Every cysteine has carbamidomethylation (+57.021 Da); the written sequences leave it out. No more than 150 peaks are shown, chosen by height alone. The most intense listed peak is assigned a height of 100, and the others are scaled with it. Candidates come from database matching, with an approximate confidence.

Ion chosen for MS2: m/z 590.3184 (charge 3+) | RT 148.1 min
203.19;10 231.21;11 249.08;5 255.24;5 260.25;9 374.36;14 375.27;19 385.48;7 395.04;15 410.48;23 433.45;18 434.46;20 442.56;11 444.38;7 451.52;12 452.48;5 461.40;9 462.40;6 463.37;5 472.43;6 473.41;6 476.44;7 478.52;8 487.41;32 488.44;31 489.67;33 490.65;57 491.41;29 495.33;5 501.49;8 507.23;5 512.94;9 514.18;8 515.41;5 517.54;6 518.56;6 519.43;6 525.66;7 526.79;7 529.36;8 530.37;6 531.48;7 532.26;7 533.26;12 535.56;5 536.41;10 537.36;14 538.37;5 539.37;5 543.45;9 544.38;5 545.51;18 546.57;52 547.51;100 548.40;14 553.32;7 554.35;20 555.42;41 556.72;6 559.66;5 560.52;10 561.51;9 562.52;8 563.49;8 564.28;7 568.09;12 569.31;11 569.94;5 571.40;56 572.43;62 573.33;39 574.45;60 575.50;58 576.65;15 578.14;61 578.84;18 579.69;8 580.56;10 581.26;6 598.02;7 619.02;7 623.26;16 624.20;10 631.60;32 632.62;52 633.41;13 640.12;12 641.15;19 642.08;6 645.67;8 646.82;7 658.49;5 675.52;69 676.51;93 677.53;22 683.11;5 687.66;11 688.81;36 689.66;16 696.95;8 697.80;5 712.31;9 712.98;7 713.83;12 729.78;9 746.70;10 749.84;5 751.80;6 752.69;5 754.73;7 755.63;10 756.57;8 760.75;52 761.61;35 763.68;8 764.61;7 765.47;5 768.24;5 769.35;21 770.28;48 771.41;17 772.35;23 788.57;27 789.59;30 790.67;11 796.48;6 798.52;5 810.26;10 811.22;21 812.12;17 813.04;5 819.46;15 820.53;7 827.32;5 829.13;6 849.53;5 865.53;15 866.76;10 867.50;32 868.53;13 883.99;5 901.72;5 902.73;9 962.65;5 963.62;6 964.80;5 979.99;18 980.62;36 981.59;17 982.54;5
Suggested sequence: MVETTAYALLTSLN[Deamidated]LK (0.95)
Modified residues: deamidation on N14
Precursor mass error: +0.3 ppm
Backbone bonds with an ion: 9 of 15
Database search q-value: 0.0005
Protein match: Complement C5 (C5, P01031)
Position in protein: 1247-1262
Observed mass: 1767.933 Da
Assignments: {"203.19": "a2", "231.21": "b2", "260.25": "y2", "375.27": "y3", "434.46": "b8^2+", "461.40": "b4", "487.41": "y9^2+", "488.44": "y4", "547.51": "b10^2+", "632.62": "b12-18^2+", "658.49": "y6-18", "676.51": "y6", "677.53": "y6 M+1", "755.63": "b14^2+", "770.28": "y14^2+", "789.59": "y7", "790.67": "y7 M+1", "796.48": "b7", "867.50": "b8", "868.53": "b8 M+1", "902.73": "y8", "980.62": "b9", "981.59": "b9 M+1"}

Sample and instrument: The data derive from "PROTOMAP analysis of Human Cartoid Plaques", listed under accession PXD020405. Origin (species): Homo sapiens. Sample details: material: carotid atherosclerotic plaque tissue; clinical group: carotid atherosclerosis; method: SDS-PAGE in-gel tryptic digest, label-free LC-MS/MS; fraction: gel band 1. Enzyme used for proteolysis: trypsin. Ion dissociation was performed by CID. Fragment masses are of low resolution, good to about 0.5 m/z.